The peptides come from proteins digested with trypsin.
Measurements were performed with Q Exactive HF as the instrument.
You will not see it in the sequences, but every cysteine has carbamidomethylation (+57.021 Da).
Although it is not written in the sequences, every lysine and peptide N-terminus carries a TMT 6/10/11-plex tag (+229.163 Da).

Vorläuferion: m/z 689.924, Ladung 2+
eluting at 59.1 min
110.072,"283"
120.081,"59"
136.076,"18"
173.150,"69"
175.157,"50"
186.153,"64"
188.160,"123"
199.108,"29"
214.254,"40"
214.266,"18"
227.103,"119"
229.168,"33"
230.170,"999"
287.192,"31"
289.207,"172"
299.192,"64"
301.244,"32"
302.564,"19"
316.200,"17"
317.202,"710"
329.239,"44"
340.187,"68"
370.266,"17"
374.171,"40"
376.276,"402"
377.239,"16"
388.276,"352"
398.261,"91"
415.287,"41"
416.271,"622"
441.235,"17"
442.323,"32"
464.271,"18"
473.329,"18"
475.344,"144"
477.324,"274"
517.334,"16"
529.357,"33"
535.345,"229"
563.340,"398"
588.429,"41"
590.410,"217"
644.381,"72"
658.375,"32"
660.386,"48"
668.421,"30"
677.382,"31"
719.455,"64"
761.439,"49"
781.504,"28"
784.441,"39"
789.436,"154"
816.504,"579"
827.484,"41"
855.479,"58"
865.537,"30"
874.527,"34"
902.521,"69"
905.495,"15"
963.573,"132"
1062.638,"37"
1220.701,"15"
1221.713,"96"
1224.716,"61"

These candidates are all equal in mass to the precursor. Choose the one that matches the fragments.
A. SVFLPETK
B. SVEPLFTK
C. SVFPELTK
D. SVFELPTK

Option C. The matched b and y ions number 9 for A, 7 for B, 12 for C and 9 for D.

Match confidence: 99%
Fragment matches:
ion	m/z
y1	376.276
y2	477.324
y3	590.410
y4	719.455
y5	816.504
y6	963.573
y7	1062.638
b1	317.202
b2	416.271
b3	563.340
b5	789.436
b6	902.521
b2-H2O	398.261
a1	289.207
a2	388.276
a3	535.345
a5	761.439
a6	874.527
internal PE-CO	199.108
internal PE	227.103
internal PEL	340.187
internal FPE	374.171
internal PELT	441.235
F immonium	120.081
cleaved tag	230.170